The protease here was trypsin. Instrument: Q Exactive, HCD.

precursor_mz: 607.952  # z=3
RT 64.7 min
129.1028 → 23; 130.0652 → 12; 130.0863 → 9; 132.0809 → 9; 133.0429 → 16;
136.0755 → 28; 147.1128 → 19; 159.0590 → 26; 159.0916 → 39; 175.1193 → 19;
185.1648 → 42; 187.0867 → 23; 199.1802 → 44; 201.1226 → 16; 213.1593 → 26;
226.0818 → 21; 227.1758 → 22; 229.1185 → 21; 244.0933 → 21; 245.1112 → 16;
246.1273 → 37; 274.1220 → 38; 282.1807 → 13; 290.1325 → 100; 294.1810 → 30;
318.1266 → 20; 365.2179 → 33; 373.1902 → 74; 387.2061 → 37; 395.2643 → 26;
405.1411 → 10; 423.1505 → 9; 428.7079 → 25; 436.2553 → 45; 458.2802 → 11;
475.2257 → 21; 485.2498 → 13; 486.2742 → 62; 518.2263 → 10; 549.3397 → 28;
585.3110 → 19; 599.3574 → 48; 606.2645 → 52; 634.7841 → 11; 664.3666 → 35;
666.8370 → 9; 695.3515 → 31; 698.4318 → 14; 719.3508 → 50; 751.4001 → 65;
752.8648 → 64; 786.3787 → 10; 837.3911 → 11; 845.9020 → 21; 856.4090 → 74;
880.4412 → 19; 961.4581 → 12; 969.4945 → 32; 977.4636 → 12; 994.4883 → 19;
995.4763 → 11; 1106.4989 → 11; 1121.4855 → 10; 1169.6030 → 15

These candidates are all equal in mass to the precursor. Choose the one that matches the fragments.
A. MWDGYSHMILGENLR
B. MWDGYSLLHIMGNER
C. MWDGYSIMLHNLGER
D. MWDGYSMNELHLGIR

Choose B, MWDGYSLLHIMGNER.

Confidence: almost certain
Fragment matches: 136.0755 is imm(Y), 159.0916 is imm(W), 175.1193 is y1, 290.1325 is a2, 318.1266 is b2, 423.1505 is int. DGYS, 428.7079 is y7++, 475.2257 is y4, 485.2498 is y8++, 585.3110 is y10++, 606.2645 is y5, 666.8370 is y11++, 695.3515 is y12++, 719.3508 is y6, 752.8648 is y13++, 837.3911 is y14-NH3++, 845.9020 is y14++, 856.4090 is y7, 969.4945 is y8, 1169.6030 is y10